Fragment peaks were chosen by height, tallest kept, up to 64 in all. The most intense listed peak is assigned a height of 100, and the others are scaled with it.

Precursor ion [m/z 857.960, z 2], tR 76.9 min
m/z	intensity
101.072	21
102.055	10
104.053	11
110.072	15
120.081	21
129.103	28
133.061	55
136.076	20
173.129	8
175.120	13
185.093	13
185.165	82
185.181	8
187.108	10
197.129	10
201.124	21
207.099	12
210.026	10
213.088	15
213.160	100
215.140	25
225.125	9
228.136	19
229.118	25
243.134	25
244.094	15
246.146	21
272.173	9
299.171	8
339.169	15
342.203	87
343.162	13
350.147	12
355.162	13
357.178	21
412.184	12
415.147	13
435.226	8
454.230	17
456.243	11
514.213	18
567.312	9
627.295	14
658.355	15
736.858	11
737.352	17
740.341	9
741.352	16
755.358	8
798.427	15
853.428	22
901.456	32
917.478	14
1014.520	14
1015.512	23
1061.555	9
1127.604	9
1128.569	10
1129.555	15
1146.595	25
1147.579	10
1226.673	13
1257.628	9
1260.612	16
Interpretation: VLEINPNHPIVQDLN (0.99)
Modified residues: none; Explained intensity: 56%; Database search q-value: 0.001; Precursor neutral mass: 1713.905 Da; Termini: one end was not made by the enzyme; Order not shown by the fragments: V1-L2, P6-H8, Q12-D13
Explained peaks:
101.072	21	imm(Q)
102.055	10	imm(E)
104.053	11	?
110.072	15	imm(H)
120.081	21	?
129.103	28	?
133.061	55	y1
136.076	20	?
173.129	8	?
175.120	13	?
185.093	13	?
185.165	82	a2
185.181	8	?
187.108	10	?
197.129	10	?
201.124	21	?
207.099	12	?
210.026	10	?
213.088	15	?
213.160	100	b2
215.140	25	int. LE-CO
225.125	9	?
228.136	19	?
229.118	25	y2-NH3
243.134	25	int. LE
244.094	15	int. QD
246.146	21	y2
272.173	9	?
299.171	8	?
339.169	15	?
342.203	87	b3
343.162	13	y3-H2O
350.147	12	?
355.162	13	?
357.178	21	int. EIN
412.184	12	?
415.147	13	?
435.226	8	?
454.230	17	int. EINP
456.243	11	int. IVQD
514.213	18	?
567.312	9	?
627.295	14	?
658.355	15	?
736.858	11	?
737.352	17	?
740.341	9	?
741.352	16	?
755.358	8	?
798.427	15	y7
853.428	22	?
901.456	32	?
917.478	14	b8
1014.520	14	b9
1015.512	23	?
1061.555	9	?
1127.604	9	b10
1128.569	10	y10-H2O
1129.555	15	y10-NH3
1146.595	25	y10
1147.579	10	?
1226.673	13	b11
1257.628	9	?
1260.612	16	y11

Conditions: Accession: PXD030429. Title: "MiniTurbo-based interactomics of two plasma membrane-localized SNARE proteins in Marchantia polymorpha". Species sampled: Marchantia polymorpha. Cleaved with trypsin. Instrument = Q Exactive; fragmentation = HCD.